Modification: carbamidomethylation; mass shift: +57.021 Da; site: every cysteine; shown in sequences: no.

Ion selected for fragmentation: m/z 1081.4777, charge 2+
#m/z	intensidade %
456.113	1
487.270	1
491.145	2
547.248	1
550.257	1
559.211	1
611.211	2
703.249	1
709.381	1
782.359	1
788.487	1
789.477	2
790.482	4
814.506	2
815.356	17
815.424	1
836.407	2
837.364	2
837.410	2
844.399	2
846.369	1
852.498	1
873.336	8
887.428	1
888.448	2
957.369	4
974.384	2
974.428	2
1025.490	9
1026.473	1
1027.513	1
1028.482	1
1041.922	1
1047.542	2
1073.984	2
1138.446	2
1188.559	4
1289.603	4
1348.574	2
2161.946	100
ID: TNCDPDGITYPIPGNDDAAR (prob. 0.90)
Molecular formula: C89H136N26O35S
Intensity explained: 75%
Bonds covered: 6 of 19
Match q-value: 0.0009
Protein: Small ribosomal subunit protein uS2 (rpsB, B8GWS3)
Protein positions: 190-209
Organism: Caulobacter vibrioides
Termini: one end was not made by the enzyme
Order not shown by the fragments: T1-D4, P5-I8, P11-I12, P13-N15, D16-R20
Peak labels: precursor 2161.946 | y8 815.356 | y10 1025.490 | b8 873.336 | b9-NH3 957.369 | y11 1188.559 | y12 1289.603 | b9 974.384 | y16²⁺ 836.407 | y5 547.248

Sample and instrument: The sample derives from Caulobacter vibrioides NA1000. Digestion protease: trypsin. Measurements were performed with timsTOF Pro as the instrument.